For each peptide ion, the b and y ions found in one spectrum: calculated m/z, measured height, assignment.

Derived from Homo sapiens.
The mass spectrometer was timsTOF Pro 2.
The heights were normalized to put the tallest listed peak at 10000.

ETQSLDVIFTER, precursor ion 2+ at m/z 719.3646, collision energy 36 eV
- 405.2092 | 10000 y(3)
- 446.1881 | 5840 b(4)
- 552.2776 | 6025 y(4)
- 665.3617 | 5156 y(5)
- 674.2991 | 5405 b(6)
- 764.4301 | 4224 y(6)
- 879.4570 | 5962 y(7)
- 992.5411 | 7329 y(8)
- 1079.5731 | 4722 y(9)

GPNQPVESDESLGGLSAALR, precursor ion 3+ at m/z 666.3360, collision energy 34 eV
- 359.2401 | 1152 y(3)
- 397.1830 | 1094 b(4)
- 430.2773 | 1946 y(4)
- 494.2358 | 2876 b(5)
- 517.3093 | 4260 y(5)
- 593.3042 | 1704 b(6)
- 630.3933 | 1007 y(6)
- 687.4148 | 1965 y(7)
- 722.3468 | 2188 b(7)
- 744.4363 | 10000 y(8)
- 800.9125 | 1675 y(16)++
- 857.5203 | 745 y(9)
- 924.4058 | 1384 b(9)
- 944.5524 | 1616 y(10)
- 1053.4484 | 794 b(10)
- 1140.4803 | 1084 b(11)

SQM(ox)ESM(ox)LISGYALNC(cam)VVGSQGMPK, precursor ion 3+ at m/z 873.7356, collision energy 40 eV
- 244.1656 | 4673 y(2)
- 531.7571 | 10000 y(10)++
- 560.2861 | 6377 y(5)
- 704.3396 | 2969 y(7)
- 726.2433 | 3274 b(6)
- 803.4080 | 4761 y(8)
- 839.3274 | 5723 b(7)
- 902.4764 | 7861 y(9)
- 952.4114 | 4019 b(8)
- 1039.4435 | 2402 b(9)
- 1062.5071 | 5020 y(10)
- 1176.5500 | 5283 y(11)

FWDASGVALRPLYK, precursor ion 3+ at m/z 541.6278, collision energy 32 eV
- 310.1761 | 8477 y(2)
- 334.1550 | 3262 b(2)
- 423.2602 | 2681 y(3)
- 430.7713 | 5908 y(7)++
- 449.1819 | 4639 b(3)
- 508.8162 | 7246 y(9)++
- 520.3130 | 2861 y(4)
- 552.3322 | 7100 y(10)++
- 587.8508 | 10000 y(11)++
- 645.3643 | 9927 y(12)++
- 657.3537 | 5146 b(12)++
- 676.4141 | 4602 y(5)
- 738.4039 | 4456 y(13)++
- 738.8853 | 5654 b(13)++
- 789.4981 | 3696 y(6)
- 860.5353 | 7319 y(7)
- 959.6036 | 2137 y(8)
- 1016.6251 | 1232 y(9)
- 1289.7212 | 2537 y(12)

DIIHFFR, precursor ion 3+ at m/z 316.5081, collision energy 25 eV
- 303.6610 | 6636 y(4)++
- 322.1874 | 3904 y(2)
- 360.2030 | 5615 y(5)++
- 469.2558 | 10000 y(3)
- 606.3147 | 2462 y(4)
- 719.3987 | 2433 y(5)

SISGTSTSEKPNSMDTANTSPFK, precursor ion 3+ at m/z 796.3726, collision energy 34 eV
- 345.1768 | 9277 b(4)
- 391.2340 | 10000 y(3)
- 478.2660 | 7563 y(4)
- 533.2566 | 3354 b(6)
- 761.8381 | 9077 b(15)++
- 865.4414 | 4211 y(8)
- 927.9305 | 5459 y(17)++
- 980.4683 | 7959 y(9)
- 1050.4811 | 3486 y(20)++
- 1093.9972 | 7437 y(21)++
- 1409.6366 | 4343 y(13)
- 1537.7316 | 6118 y(14)